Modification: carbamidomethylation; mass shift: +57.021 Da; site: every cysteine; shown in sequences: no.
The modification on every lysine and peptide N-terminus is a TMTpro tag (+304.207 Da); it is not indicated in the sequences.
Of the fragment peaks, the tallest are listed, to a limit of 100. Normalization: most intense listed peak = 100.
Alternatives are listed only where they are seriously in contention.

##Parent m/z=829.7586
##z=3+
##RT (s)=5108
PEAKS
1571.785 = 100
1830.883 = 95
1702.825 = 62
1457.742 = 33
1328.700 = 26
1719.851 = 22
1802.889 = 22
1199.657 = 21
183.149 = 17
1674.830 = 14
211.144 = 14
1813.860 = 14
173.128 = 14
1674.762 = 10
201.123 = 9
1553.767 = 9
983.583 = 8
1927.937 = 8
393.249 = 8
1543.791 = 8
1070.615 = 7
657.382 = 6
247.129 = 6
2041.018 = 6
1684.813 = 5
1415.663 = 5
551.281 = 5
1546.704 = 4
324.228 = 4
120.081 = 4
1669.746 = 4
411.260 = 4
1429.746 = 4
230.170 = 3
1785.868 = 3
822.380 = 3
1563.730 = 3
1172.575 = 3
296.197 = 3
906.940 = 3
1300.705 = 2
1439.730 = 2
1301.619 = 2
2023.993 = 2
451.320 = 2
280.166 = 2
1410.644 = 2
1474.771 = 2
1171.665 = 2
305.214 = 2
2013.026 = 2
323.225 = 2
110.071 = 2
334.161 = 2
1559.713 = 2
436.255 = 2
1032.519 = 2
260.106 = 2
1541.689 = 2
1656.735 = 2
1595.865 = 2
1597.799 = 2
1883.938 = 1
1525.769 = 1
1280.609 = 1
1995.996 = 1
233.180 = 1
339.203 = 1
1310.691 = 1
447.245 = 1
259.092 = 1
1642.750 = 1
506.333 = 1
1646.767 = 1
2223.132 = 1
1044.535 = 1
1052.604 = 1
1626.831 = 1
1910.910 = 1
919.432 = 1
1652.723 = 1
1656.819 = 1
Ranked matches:
* MDKSEEENMQPLLSLD, almost certain
Modifications: only the fixed ones
Elemental formula: C93[13C]14H177N21[15N]4O37S2
Calculated mass: 2486.2530 Da
Mass error: +0.4 ppm
Intensity explained: 83%
Bonds covered: 14 of 15
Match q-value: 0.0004
Protein match: Clavesin-2 (Clvs2, A6JUQ6)
Observed mass: 2486.254 Da
Residues whose order the peaks leave open: L15-D16
Fragment matches:
- y2, 247.129
- y3, 334.161
- y4, 447.245
- y6, 657.382
- b1, 436.255
- b2, 551.281
- b3, 983.583
- b4, 1070.615
- b5, 1199.657
- b6, 1328.700
- b7, 1457.742
- b8, 1571.785
- b9, 1702.825
- b10, 1830.883
- b11, 1927.937
- b12, 2041.018
- b4-18, 1052.604
- b6-18, 1310.691
- b7-18, 1439.730
- b8-18, 1553.767
- b9-18, 1684.813
- b10-17, 1813.860
- b10-18(2+), 906.940
- b11-17, 1910.910
- b12-17, 2023.993
- b14-18, 2223.132
- a5, 1171.665
- a6, 1300.705
- a7, 1429.746
- a8, 1543.791
- a9, 1674.830
- a10, 1802.889
- a12, 2013.026
- internal-LS-28, 173.128
- internal-PL-28, 183.149
- internal-LS, 201.123
- internal-PL, 211.144
- internal-EE, 259.092
- internal-MQ, 260.106
- internal-PLL, 324.228
- internal-QPL, 339.203
- internal-PLLS, 411.260
- cleaved tag, 305.214

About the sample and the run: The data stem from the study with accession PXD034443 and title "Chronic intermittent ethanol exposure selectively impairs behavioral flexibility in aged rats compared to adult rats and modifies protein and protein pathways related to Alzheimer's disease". Sampled organism(s): Rattus norvegicus. Sample details: material: hippocampus; time: young adult (8 weeks old at start); tmt mix: ethanol gavage and water gavage rats; fraction: 19. The protease used was trypsin. Instrument: Q Exactive HF.